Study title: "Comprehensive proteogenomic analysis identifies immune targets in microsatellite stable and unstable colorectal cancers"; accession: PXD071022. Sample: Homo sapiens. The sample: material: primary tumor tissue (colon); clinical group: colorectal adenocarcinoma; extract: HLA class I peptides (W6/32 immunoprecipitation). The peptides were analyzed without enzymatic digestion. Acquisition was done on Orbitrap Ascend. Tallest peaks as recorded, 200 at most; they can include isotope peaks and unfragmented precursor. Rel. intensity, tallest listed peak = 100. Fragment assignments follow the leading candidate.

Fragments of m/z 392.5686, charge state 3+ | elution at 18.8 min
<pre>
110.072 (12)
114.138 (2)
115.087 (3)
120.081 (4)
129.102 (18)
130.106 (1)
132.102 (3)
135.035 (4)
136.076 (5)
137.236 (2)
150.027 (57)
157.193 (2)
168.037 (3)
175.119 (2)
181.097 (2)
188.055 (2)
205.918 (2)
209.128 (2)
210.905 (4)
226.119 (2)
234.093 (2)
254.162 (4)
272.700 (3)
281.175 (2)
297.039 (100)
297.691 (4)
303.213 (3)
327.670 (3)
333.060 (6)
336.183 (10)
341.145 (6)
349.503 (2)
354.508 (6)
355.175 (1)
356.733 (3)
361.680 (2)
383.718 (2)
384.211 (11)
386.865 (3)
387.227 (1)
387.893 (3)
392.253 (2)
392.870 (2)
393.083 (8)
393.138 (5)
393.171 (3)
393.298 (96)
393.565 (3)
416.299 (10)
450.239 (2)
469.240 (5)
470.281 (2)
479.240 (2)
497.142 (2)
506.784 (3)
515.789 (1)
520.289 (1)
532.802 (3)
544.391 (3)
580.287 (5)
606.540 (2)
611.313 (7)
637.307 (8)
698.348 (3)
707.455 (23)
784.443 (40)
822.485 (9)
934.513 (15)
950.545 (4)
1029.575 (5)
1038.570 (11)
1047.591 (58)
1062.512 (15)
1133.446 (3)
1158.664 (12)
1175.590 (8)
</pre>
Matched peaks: 132.102 -> y(1) +L, 416.299 -> y(3) +KR, 544.391 -> y(4) +K, 272.700 -> y(4)++, 707.455 -> y(5) +Y, 822.485 -> y(6) +D, 950.545 -> y(7) +Q, 1047.591 -> y(8) +P, 469.240 -> b(4), 1029.575 -> y(8)-H2O, 515.789 -> y(8)-NH3++, 209.128 -> b(2)-NH3, 226.119 -> b(4)-H2O++, 341.145 -> internal PQD, 136.076 -> immonium Y
Interpretation: KPQDYKKRL (high, 99%)
Modified residues: none
Calculated monoisotopic mass: 1174.6822 Da
Precursor error: +1.5 ppm
Share of listed intensity explained: 20%
Species: Homo sapiens
Measured neutral mass: 1174.684 Da
Order not shown by the fragments: K7-R8